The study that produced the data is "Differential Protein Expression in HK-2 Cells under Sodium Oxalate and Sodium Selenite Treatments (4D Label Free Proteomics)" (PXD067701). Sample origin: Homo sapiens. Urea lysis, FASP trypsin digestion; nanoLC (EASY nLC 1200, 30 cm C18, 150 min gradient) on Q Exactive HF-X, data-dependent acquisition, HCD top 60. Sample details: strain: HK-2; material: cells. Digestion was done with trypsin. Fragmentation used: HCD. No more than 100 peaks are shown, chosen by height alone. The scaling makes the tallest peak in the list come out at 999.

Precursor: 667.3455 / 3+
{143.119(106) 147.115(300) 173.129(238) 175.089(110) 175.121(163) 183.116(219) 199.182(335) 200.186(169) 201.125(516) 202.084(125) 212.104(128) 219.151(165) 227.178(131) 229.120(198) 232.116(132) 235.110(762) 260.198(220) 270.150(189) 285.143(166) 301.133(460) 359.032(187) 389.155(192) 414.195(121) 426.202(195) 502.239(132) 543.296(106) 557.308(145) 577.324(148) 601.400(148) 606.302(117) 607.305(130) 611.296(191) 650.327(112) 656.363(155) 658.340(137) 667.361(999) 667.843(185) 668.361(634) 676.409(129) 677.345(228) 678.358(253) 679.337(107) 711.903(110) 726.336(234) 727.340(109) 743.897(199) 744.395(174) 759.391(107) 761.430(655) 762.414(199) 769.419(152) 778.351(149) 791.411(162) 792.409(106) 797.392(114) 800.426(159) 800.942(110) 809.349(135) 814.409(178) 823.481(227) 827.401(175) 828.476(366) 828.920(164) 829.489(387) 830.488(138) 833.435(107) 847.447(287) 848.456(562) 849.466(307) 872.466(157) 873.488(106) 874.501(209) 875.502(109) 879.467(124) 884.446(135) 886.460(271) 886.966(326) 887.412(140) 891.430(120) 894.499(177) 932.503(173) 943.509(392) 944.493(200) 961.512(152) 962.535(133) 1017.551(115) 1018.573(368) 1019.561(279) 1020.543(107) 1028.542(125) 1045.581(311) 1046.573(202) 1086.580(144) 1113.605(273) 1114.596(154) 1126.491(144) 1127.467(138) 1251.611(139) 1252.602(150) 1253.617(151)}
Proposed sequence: YHPNVDTQGNIC[Carbamidomethyl]LDILK
Confidence in the match: high, 99%
Modified residues: carbamidomethylation on C12 | Precursor mass error: +15.7 ppm | Share of listed intensity explained: 16% | Bond coverage: 10 of 16 | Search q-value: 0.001 | Precursor neutral mass: 1999.015 Da
Fragment assignments: 147.12: y1+, 260.20: y2+, 301.13: b2+, 414.20: b7++, 601.40: y5+, 611.30: b5+, 726.34: b6+, 727.34: b6+ isotope, 761.43: y6+, 809.35: b7-H2O+, 874.50: y7+, 875.50: y7+ isotope, 1028.54: y9-NH3+, 1045.58: y9+, 1126.49: b10+